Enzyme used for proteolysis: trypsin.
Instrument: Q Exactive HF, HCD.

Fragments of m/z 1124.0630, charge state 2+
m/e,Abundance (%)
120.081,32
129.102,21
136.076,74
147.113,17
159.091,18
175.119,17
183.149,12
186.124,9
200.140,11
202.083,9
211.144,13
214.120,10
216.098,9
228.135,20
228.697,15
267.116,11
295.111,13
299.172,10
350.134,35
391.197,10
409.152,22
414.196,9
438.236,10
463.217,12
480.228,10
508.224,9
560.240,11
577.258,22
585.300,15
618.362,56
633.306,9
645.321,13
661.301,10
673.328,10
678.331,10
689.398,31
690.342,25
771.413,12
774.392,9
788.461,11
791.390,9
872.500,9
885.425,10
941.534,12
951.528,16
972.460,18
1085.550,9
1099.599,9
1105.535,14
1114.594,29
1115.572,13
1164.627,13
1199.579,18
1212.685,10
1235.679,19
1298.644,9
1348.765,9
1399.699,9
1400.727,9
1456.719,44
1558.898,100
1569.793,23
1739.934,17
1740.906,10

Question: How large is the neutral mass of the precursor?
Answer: 2246.111 Da [(m/z − 1.00728) × 2].

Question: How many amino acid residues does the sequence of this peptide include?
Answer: 20 residues in total.

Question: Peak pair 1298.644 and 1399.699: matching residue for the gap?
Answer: Subtraction gives 101.055, which matches the residue mass of threonine (T) (101.048).

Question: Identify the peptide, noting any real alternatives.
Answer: YMNVGLIGTVNLSNWFAGYK
Confidence: very high

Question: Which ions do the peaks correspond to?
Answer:
120.081: imm. F
129.102: y1-H2O
136.076: imm. Y
147.113: y1
159.091: imm. W
267.116: a2
295.111: b2
409.152: b3
438.236: y4
480.228: a4
508.224: b4
585.300: y5
661.301: b6-NH3
678.331: b6
774.392: b7-NH3
885.425: y7
972.460: y8
1085.550: y9
1115.572: p-NH3++
1199.579: y10
1298.644: y11
1399.699: y12
1456.719: y13
1569.793: y14
1739.934: y16